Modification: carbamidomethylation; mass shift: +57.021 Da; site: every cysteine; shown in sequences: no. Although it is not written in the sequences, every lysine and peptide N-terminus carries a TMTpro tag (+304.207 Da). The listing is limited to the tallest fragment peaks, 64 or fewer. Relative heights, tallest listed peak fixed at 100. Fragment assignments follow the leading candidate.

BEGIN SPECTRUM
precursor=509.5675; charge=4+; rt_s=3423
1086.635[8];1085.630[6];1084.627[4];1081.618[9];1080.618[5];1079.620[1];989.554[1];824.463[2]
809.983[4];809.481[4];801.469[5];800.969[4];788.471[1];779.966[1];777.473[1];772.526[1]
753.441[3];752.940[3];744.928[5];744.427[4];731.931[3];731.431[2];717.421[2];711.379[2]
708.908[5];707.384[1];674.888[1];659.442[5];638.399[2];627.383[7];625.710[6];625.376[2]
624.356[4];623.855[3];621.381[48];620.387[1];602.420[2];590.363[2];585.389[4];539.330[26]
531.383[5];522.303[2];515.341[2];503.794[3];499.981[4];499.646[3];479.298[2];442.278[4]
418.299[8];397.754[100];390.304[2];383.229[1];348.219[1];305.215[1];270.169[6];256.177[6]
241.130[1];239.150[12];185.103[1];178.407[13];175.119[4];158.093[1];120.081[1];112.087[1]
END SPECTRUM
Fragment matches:
y1 +R: 175.119
y4 +PLG: 442.278
y5 +P: 539.330
y5++: 270.169
y6++ +R: 348.219
y7++ +V: 397.754
y9++ +PD: 503.794
y13++: 717.421
y14++ +A: 752.940
y15++ +L: 809.481
b1 +L: 418.299
b2 +L: 531.383
b3 +A: 602.420
b4 +G: 659.442
b5 +L: 772.526
b7++ +TR: 515.341
b9++ +PD: 621.381
b11+++ +VR: 499.646
y1-NH3: 158.093
y5-NH3: 522.303
y7-NH3: 777.473
y9-NH3: 989.554
y11-NH3++: 623.855
y13-NH3++: 708.908
y14-NH3++: 744.427
y15-NH3++: 800.969
a1: 390.304
internal VR: 256.177
immonium R-NH3: 112.087
whole tag: 305.215
b11+++ isotope: 499.981
y11-NH3++ isotope: 624.356
y14-NH3++ isotope: 744.928
y14++ isotope: 753.441
y15-NH3++ isotope: 801.469
y15++ isotope: 809.983
Top candidate: LLAGLTRPDVRPPLGR
Match confidence: 0.99
Close rivals: none
Molecular formula: C85[13C]7H160N26[15N]2O23
Error: +1.1 ppm
Intensity explained: 74%
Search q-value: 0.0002
Protein: Selenide, water dikinase 2 (SEPHS2, Q99611)
Position in protein: 72-87
Organism: Homo sapiens
Stretches of unproven order: T6-R7, P8-D9, P13-G15

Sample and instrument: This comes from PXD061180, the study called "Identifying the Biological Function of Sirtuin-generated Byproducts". This one is from Homo sapiens. The sample: strain: HCT116; material: cell lysate; extract: soluble fraction after 48-58 °C heat gradient; multiplexed treatments: water control, O-acetyl-ADP-ribose, ADP-ribose, nicotinamide, NAD, AMP (1 mM each). The digesting enzyme was trypsin. The instrument was Orbitrap Fusion Lumos, and the fragmentation method was HCD.